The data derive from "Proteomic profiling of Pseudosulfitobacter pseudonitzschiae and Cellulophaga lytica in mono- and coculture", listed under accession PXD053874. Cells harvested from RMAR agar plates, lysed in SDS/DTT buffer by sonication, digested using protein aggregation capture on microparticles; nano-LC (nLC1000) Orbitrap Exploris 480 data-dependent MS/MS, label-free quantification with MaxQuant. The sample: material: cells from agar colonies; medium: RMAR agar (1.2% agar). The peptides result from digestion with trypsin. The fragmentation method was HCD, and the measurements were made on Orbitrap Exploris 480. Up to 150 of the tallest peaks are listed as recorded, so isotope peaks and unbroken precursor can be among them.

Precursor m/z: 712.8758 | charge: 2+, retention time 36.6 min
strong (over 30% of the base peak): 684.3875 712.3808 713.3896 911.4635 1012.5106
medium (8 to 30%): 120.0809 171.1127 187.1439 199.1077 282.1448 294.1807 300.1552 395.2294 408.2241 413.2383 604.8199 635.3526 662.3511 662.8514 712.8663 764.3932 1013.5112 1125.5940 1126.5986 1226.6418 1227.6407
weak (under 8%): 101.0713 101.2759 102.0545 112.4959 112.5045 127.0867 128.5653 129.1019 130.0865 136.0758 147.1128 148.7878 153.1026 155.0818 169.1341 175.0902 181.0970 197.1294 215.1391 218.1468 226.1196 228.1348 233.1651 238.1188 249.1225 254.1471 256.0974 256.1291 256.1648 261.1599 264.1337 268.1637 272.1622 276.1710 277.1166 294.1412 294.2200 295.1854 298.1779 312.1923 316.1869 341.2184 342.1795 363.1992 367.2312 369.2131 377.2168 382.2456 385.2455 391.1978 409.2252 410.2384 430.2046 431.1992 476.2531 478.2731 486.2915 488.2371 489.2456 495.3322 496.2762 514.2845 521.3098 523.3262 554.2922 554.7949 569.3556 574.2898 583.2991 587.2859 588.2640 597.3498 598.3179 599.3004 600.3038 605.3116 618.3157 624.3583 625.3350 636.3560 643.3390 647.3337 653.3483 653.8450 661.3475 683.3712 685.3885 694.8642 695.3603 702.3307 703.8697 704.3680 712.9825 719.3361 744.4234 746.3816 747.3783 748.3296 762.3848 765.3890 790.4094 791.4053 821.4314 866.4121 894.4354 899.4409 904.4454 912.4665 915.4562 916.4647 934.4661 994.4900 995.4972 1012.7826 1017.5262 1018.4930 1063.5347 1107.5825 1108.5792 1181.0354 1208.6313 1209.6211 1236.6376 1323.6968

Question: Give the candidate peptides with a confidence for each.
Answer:
1. TPTLTFENLNFK (prob. 99%)

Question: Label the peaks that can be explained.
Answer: {"102.0545": "E immonium", "120.0809": "F immonium", "129.1019": "y1-H2O", "130.0865": "y1-NH3", "147.1128": "y1", "171.1127": "a2", "181.0970": "b2-H2O", "187.1439": "internal TL-CO", "197.1294": "internal TL-H2O", "199.1077": "b2", "215.1391": "internal TL", "228.1348": "internal NL", "249.1225": "internal TF", "272.1622": "a3", "276.1710": "y2-H2O", "277.1166": "internal FE", "282.1448": "b3-H2O", "294.1807": "y2", "295.1854": "y2 13C", "298.1779": "internal TLT-H2O", "300.1552": "b3", "312.1923": "internal PTL", "316.1869": "internal TLT", "342.1795": "internal NLN", "385.2455": "a4", "391.1978": "y3-NH3", "395.2294": "b4-H2O", "408.2241": "y3", "409.2252": "y3 13C", "413.2383": "b4", "486.2915": "a5", "489.2456": "internal NLNF", "496.2762": "b5-H2O", "514.2845": "b5", "521.3098": "y4", "554.2922": "y9-H2O²⁺", "554.7949": "y9-H2O²⁺ 13C", "604.8199": "y10-H2O²⁺", "605.3116": "y10-NH3²⁺", "635.3526": "y5", "636.3560": "y5 13C", "643.3390": "b6-H2O", "653.3483": "y11-H2O²⁺", "653.8450": "y11-H2O²⁺ 13C", "662.3511": "y11²⁺", "662.8514": "y11²⁺ 13C", "703.8697": "p-H2O²⁺", "704.3680": "p-H2O²⁺ 13C", "746.3816": "y6-H2O", "747.3783": "y6-H2O 13C", "764.3932": "y6", "894.4354": "y7-NH3", "904.4454": "b8", "911.4635": "y7", "912.4665": "y7 13C", "1012.5106": "y8", "1013.5112": "y8 13C", "1017.5262": "b9", "1107.5825": "y9-H2O", "1108.5792": "y9-H2O 13C", "1125.5940": "y9", "1126.5986": "y9 13C", "1208.6313": "y10-H2O", "1226.6418": "y10", "1227.6407": "y10 13C", "1323.6968": "y11"}